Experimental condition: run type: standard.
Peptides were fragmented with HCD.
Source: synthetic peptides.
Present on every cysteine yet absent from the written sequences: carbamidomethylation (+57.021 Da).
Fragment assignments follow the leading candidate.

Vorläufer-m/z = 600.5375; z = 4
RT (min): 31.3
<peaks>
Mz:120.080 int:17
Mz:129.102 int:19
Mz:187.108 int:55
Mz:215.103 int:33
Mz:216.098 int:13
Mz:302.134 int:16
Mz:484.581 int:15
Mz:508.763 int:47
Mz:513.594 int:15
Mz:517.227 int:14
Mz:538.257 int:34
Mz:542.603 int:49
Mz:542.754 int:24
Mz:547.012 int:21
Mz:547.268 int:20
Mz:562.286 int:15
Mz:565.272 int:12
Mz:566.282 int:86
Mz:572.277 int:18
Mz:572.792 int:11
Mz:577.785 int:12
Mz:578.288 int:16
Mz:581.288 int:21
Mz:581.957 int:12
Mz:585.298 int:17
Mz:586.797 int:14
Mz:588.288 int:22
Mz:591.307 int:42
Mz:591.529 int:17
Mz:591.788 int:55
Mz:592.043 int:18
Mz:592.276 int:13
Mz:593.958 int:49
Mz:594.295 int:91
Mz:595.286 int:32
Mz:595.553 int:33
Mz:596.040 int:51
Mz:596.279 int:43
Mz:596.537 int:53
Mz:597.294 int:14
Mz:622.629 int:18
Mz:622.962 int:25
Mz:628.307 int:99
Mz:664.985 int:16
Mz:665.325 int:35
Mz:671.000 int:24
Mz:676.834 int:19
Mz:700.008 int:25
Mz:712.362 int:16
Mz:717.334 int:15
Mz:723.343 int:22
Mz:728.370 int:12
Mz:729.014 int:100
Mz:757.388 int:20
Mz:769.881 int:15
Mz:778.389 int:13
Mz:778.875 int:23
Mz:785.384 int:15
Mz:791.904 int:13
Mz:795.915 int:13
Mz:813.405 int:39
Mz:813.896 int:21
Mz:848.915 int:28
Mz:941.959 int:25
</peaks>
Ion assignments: {"676.834": "y12²⁺", "484.581": "y13³⁺ +V", "769.881": "y14²⁺ +S", "513.594": "y14³⁺", "813.405": "y15²⁺ +S", "542.603": "y15³⁺", "848.915": "y16²⁺ +A", "566.282": "y16³⁺", "941.959": "y17²⁺ +W", "628.307": "y17³⁺", "671.000": "y18³⁺ +Q", "700.008": "y19³⁺ +S", "729.014": "y20³⁺ +S", "547.012": "y20⁴⁺", "215.103": "b2 +DV", "302.134": "b3 +S", "517.227": "b5 +SQ", "728.370": "y7-NH3", "547.268": "y10-NH3²⁺", "187.108": "a2", "596.040": "precursor-H2O⁴⁺", "596.279": "precursor-NH3⁴⁺", "216.098": "internal SQ"}
Call: DVSSQWASSVNQMHPGTGQARR, good
Error: +0.5 ppm; Intensity explained: 45%; Backbone bonds with an ion: 9 of 21; Residues the ladder does not order: D1-V2, N11-R22